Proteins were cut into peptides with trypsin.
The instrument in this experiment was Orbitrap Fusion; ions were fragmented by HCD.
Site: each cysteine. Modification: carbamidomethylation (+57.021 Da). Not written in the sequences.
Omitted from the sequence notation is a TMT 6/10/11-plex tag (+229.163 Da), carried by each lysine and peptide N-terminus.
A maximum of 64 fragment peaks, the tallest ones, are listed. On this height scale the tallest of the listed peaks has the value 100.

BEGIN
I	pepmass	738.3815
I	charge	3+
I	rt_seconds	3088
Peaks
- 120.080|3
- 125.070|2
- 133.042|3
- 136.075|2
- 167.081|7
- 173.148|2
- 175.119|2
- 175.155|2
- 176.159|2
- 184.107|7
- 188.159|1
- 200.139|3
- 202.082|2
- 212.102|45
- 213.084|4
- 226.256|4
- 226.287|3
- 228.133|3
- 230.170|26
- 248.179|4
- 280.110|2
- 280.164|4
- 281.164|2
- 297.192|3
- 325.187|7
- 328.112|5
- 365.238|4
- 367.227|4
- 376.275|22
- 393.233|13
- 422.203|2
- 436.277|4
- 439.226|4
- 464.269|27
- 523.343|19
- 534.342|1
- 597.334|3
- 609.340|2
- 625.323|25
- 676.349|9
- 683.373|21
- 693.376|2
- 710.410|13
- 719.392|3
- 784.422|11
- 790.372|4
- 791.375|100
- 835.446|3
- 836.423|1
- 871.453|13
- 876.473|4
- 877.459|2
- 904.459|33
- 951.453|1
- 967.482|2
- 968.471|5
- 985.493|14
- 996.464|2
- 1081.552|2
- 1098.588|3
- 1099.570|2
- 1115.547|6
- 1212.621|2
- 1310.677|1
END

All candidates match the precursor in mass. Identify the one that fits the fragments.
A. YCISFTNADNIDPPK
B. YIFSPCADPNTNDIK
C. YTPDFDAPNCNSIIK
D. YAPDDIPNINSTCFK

Choose D, YAPDDIPNINSTCFK.

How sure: high
Annotation: 120.08 (imm. F), 133.04 (imm. C(cam)), 136.08 (imm. Y), 184.11 (PN-CO internal), 200.14 (NI-CO internal), 202.08 (NS internal), 212.10 (PN internal), 228.13 (NI internal), 230.17 (tag ion), 325.19 (IPN internal), 328.11 (PDD internal), 365.24 (a1), 376.28 (y1), 393.23 (b1), 436.28 (a2), 439.23 (PNIN internal), 464.27 (b2), 523.34 (y2), 676.35 (b4), 683.37 (y3), 784.42 (y4), 791.38 (b5), 871.45 (y5), 904.46 (b6), 967.48 (y6-H2O), 968.47 (y6-NH3), 985.49 (y6), 1081.55 (y7-NH3), 1098.59 (y7), 1115.55 (b8), 1212.62 (y8)